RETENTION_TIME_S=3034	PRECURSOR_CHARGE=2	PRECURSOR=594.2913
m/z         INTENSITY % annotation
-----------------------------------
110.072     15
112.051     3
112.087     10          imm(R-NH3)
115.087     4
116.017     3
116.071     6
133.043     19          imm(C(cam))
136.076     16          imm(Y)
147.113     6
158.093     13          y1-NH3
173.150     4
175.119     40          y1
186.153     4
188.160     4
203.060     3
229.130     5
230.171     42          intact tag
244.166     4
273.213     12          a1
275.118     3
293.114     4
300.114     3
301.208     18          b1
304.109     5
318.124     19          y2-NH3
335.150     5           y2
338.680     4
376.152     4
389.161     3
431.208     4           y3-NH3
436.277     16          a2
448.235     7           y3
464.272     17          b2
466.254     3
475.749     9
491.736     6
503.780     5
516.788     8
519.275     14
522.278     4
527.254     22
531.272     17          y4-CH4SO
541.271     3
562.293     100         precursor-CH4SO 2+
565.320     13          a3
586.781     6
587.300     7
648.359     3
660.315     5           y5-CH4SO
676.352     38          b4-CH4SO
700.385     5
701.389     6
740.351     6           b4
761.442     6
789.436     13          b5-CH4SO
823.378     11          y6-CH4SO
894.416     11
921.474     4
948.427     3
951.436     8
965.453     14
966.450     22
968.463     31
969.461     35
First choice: [+229.1629]-AYEM[+15.9949]LC[+57.0215]R
Est. probability: 99%
Formula: C47[13C]4H83N12[15N]O15S2; Mass error: +0.2 ppm

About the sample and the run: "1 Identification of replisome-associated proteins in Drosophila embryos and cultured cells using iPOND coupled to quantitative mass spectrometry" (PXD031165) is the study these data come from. The sample was obtained from Drosophila melanogaster. Sample details: extract: iPOND streptavidin pull-down of EdU-labelled nascent chromatin; multiplexed conditions: EdU pulse and thymidine chase replicates. The enzyme used for digestion was trypsin. The experiment used HCD for fragmentation.